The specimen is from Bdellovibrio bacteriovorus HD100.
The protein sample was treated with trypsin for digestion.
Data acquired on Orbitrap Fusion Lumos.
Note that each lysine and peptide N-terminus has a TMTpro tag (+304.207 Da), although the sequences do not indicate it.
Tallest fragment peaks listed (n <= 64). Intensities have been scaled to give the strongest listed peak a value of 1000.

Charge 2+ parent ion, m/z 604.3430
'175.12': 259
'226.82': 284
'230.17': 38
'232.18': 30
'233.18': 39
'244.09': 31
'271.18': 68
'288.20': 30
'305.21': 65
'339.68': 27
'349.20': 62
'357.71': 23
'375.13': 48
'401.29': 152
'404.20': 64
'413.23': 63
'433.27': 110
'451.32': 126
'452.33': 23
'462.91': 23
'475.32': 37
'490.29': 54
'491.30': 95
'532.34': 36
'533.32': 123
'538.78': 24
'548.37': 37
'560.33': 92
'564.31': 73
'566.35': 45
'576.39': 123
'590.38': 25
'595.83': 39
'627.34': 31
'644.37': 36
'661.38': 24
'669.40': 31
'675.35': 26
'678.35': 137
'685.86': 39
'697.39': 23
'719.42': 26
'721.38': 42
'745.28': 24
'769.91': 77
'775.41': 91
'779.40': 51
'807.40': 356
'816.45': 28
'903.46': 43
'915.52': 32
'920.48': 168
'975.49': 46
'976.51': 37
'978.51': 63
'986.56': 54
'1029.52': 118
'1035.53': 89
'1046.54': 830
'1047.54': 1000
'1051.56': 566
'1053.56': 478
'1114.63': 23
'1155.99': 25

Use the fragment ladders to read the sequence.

The 2+ precursor ion, m/z 604.3430, has neutral mass 1206.671 Da.

From a start of water plus a proton (19.018), the y ions read from the C-terminal end:
y1 175.12: +156.10 = R
y2 288.20: +113.08 = L/I
y3 401.29: +113.09 = L/I
y5 644.37: +243.08 = a gap, perhaps D + Q, or E + N
y6 775.41: +131.04 = M
Step from the last y ion to MH+: 432.27 = Q with the terminal +304.21

b series, read from the N-terminus, starting from a proton (1.007):
b1 433.27: +432.26 = Q with the terminal +304.21
b2 564.31: +131.04 = M
b3 678.35: +114.04 = N
b4 807.40: +129.05 = E
b5 920.48: +113.08 = L/I
MH+ minus water minus the last b ion: 269.19 = a gap, perhaps L/I + R

Peptide matched to the spectrum: QMNELLR, computed mass 1206.672 Da. The masses do not tell L from I, so that choice is not read from the ladders.

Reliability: confident
Fragment assignments: 175.12 [y1] | 271.18 [y2-17] | 288.20 [y2] | 305.21 [intact tag] | 375.13 [int. MNE] | 401.29 [y3] | 433.27 [b1] | 564.31 [b2] | 595.83 [precursor-17(2+)] | 627.34 [y5-17] | 644.37 [y5] | 678.35 [b3] | 775.41 [y6] | 779.40 [a4] | 807.40 [b4] | 920.48 [b5]